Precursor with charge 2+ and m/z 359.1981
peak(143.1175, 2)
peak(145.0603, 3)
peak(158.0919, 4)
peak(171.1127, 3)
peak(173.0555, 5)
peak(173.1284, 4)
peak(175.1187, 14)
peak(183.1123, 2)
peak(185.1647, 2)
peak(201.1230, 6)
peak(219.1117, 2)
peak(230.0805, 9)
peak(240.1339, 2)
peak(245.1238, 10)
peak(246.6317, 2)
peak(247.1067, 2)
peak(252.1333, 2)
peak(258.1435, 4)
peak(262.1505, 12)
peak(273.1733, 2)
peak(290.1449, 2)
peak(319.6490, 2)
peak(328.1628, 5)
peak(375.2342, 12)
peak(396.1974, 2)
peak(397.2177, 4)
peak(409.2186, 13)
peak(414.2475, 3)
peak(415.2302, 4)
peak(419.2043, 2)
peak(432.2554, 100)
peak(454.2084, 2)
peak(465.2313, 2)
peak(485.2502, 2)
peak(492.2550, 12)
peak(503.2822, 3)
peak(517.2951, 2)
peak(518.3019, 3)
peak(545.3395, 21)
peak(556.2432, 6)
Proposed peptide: GDIGLSR
Chance of being right: 98%
Elemental formula: C29H52N10O11
Calculated mass: 716.3817 Da
Matched intensity: 72%
Bonds covered: 5 of 6
Fragment annotation: int. IG-CO (143.12); a2 (145.06); y1-NH3 (158.09); int. IG (171.11); b2 (173.06); int. LS-CO (173.13); y1 (175.12); int. LS-H2O (183.11); int. LS (201.12); y2-NH3 (245.12); a3 (258.14); y2 (262.15); y5++ (273.17); y3 (375.23); y4-H2O (414.25); y4-NH3 (415.23); y4 (432.26); y5 (545.34)

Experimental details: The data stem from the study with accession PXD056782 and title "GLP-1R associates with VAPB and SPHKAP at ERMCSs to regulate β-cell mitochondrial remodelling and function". The sample under study is from Rattus norvegicus. The study asks how the activated GLP-1 receptor in pancreatic beta cells links to mitochondrial remodelling. Anti-FLAG co-immunoprecipitates from rat INS-1 832/3 cells stably expressing SNAP/FLAG-tagged human GLP-1R were analysed by label-free LC-MS/MS to define receptor interactors under vehicle versus brief agonist stimulation. Sample details: material: beta cell line (insulinoma cells); extract: anti-FLAG co-immunoprecipitate, on-bead tryptic digest. For digestion, trypsin was used. Tandem mass spectra were obtained on Q Exactive by means of HCD fragmentation.